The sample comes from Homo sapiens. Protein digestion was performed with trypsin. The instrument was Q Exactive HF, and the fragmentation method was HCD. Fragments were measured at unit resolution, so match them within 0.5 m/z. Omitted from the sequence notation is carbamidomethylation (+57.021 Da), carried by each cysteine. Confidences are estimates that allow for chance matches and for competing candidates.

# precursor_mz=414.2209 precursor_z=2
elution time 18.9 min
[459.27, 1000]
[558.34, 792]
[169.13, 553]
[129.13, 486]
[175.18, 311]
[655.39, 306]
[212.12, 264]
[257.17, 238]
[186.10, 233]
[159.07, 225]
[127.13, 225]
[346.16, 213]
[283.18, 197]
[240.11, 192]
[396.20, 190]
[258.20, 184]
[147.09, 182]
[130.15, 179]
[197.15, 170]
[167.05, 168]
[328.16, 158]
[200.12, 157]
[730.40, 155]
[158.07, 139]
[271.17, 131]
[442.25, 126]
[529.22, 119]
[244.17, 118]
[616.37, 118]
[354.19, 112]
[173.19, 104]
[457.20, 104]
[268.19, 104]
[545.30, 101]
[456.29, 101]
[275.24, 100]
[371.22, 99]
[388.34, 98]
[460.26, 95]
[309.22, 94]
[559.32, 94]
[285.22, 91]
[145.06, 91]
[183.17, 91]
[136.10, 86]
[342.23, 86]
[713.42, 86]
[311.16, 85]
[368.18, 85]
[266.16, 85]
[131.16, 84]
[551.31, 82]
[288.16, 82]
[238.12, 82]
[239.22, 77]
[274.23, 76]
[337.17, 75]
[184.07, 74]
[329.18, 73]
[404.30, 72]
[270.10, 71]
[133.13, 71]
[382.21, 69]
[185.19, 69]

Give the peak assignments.
129.13 is y1-H2O+ | 147.09 is y1+ | 212.12 is b2+ | 257.17 is y2-H2O+ | 266.16 is b3-NH3+ | 275.24 is y2+ | 283.18 is b3+ | 337.17 is b4-NH3+ | 346.16 is y3+ | 354.19 is b4+ | 545.30 is y5+ | 616.37 is y6+ | 713.42 is y7-NH3+ | 730.40 is y7+

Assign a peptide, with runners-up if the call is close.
{"PNAAQAQK": "99%"}